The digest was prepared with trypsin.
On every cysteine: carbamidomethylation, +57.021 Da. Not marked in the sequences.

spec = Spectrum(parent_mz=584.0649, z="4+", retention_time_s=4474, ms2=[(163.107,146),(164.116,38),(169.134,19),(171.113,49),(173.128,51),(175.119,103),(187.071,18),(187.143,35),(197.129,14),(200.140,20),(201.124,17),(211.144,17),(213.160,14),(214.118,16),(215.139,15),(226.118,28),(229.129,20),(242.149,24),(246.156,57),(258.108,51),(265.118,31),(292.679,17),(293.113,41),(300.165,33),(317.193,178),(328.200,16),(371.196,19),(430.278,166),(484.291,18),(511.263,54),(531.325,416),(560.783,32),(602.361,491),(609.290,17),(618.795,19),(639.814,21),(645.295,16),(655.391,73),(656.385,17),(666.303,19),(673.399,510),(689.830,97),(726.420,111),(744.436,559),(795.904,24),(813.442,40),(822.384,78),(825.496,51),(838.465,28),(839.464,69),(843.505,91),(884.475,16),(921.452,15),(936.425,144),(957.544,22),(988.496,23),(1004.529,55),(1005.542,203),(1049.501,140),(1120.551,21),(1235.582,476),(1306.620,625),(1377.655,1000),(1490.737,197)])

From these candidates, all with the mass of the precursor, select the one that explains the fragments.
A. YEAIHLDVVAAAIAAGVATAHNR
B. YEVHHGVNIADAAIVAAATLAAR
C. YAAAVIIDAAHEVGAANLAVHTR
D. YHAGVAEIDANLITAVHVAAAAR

Best fit: B

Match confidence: 99%
Fragment ions: y1 +R 175.119 | y2 +A 246.156 | y3 +A 317.193 | y4 +L 430.278 | y5 +T 531.325 | y6 +A 602.361 | y7 +A 673.399 | y8 +A 744.436 | y9 +V 843.505 | b2 +YE 293.113 | b5 +VHH 666.303 | b7 +GV 822.384 | b8 +N 936.425 | b10 +IA 1120.551 | b10 2+ 560.783 | b11 +D 1235.582 | b12 +A 1306.620 | b13 +A 1377.655 | b14 +I 1490.737 | y2-NH3 229.129 | y3-NH3 300.165 | y6-H2O 2+ 292.679 | y7-H2O 655.391 | y7-H2O 2+ 328.200 | y8-H2O 726.420 | y9-H2O 825.496 | b11-H2O 2+ 609.290 | b12-NH3 2+ 645.295 | a2 265.118 | VA internal 171.113 | AD internal 187.071 | TL-CO internal 187.143 | TL-H2O internal 197.129 | IV internal 213.160 | VN internal 214.118 | TL internal 215.139 | VAA internal 242.149 | ADA internal 258.108